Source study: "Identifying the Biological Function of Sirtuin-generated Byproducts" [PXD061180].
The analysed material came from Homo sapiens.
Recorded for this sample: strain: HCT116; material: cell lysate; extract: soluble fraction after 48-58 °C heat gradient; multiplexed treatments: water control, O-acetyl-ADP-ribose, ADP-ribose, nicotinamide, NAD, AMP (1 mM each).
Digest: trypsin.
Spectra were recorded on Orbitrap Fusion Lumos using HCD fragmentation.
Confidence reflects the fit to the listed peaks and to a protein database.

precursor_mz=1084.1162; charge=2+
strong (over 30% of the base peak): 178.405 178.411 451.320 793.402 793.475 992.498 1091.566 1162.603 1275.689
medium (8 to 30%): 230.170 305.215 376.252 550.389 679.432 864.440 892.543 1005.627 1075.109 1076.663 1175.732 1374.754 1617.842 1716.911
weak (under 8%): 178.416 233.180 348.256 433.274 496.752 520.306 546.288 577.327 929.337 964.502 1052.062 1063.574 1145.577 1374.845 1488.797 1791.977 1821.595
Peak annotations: 451.32 -> y1; 550.39 -> y2; 679.43 -> y3; 793.48 -> y4; 892.54 -> y5; 1005.63 -> y6; 1076.66 -> y7; 1175.73 -> y8; 1791.98 -> y15; 376.25 -> b1; 433.27 -> b2; 520.31 -> b3; 577.33 -> b4; 793.40 -> b6; 864.44 -> b7; 992.50 -> b8; 1091.57 -> b9; 1162.60 -> b10; 1275.69 -> b11; 1374.75 -> b12; 1488.80 -> b13; 1617.84 -> b14; 1716.91 -> b15; 1145.58 -> b10-NH3; 348.26 -> a1; 964.50 -> a8; 1063.57 -> a9; 1075.11 -> p-H2O++; 305.22 -> cleaved tag
Peptide matches:
1. (+304.21)-AGSGTDAQVALVNEVK(+304.21)	almost certain
Modifications: a TMTpro tag on the N-terminus and a TMTpro tag on K16 | Precursor mass error: +1.7 ppm | Share of listed intensity explained: 68% | Protein match: E3 ubiquitin-protein ligase HUWE1 (HUWE1, Q7Z6Z7) | Location: 2142-2157 | Organism: Homo sapiens | Observed mass: 2166.218 Da | Peptide ends: one end was not made by the enzyme